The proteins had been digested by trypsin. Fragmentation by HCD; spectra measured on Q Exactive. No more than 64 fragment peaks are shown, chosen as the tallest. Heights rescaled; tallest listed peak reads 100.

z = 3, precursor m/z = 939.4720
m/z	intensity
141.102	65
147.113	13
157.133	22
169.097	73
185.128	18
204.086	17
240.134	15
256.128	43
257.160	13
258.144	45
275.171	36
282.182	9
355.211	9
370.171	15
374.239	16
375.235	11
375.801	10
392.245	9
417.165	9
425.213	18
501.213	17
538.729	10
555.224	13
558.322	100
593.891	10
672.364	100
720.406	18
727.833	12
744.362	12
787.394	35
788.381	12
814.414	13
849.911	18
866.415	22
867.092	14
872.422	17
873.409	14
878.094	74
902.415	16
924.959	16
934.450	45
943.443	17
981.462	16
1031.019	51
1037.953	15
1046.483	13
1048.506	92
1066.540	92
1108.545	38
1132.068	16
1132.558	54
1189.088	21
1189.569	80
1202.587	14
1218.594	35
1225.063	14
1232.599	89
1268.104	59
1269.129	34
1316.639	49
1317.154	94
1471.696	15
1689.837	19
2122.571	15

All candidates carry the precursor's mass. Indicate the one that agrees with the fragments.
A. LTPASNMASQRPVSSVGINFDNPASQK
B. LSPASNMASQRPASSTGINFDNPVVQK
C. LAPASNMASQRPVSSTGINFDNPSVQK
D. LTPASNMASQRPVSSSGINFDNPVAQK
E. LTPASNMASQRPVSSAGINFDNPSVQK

Select C (LAPASNMASQRPVSSTGINFDNPSVQK). Matched ions (b and y): 3 for A, 3 for B, 19 for C, 3 for D and 10 for E.

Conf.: 99%
Fragment matches: {"141.102": "int(AP-CO)", "147.113": "y1+", "157.133": "a2+", "169.097": "int(AP)", "185.128": "b2+", "240.134": "int(APA)", "256.128": "int(PAS)", "257.160": "y2-H2O+", "258.144": "y2-NH3+", "275.171": "y2+", "282.182": "b3+", "370.171": "int(PASN)", "374.239": "y3+", "501.213": "int(PASNM)", "558.322": "y5+", "672.364": "y6+", "787.394": "y7+", "788.381": "y15-NH3++", "878.094": "y25+++", "934.450": "y8+", "1031.019": "y19++", "1048.506": "y9+", "1066.540": "y20++", "1132.068": "y21++", "1189.088": "y22++", "1218.594": "y11+", "1232.599": "y23++", "1268.104": "y24++", "1316.639": "y25++", "1689.837": "y16+"}